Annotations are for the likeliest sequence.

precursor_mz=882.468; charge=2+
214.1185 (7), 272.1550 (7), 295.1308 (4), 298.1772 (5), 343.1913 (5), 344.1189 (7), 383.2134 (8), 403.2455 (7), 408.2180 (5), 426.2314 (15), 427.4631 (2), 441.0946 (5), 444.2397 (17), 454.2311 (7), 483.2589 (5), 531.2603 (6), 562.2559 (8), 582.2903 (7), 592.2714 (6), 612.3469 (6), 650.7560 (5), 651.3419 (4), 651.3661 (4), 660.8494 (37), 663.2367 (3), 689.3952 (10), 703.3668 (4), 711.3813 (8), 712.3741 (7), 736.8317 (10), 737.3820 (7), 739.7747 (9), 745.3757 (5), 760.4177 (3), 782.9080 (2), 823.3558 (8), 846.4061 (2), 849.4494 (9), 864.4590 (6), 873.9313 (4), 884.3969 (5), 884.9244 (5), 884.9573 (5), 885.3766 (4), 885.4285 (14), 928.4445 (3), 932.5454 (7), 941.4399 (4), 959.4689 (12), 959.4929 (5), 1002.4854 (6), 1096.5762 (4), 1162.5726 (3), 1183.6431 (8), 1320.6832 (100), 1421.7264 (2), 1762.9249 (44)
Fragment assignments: 272.1550 b(3), 343.1913 b(4), 426.2314 b(5)-H2O, 444.2397 b(5), 651.3419 b(8)-H2O, 660.8494 y(13)^2+, 689.3952 y(6), 711.3813 y(14)^2+, 760.4177 y(7), 1162.5726 b(13), 1320.6832 y(13), 1421.7264 y(14)
Peptide call: SLAATPGAYTAASTVNLR (moderate)

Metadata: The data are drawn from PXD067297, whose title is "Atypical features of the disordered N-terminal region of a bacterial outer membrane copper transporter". Species sampled: Caulobacter vibrioides NA1000. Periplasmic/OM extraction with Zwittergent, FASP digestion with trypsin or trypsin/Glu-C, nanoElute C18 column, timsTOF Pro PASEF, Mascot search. Sample conditions: strain: NA1000; medium: PYE. Enzyme: trypsin. The instrument was timsTOF Pro.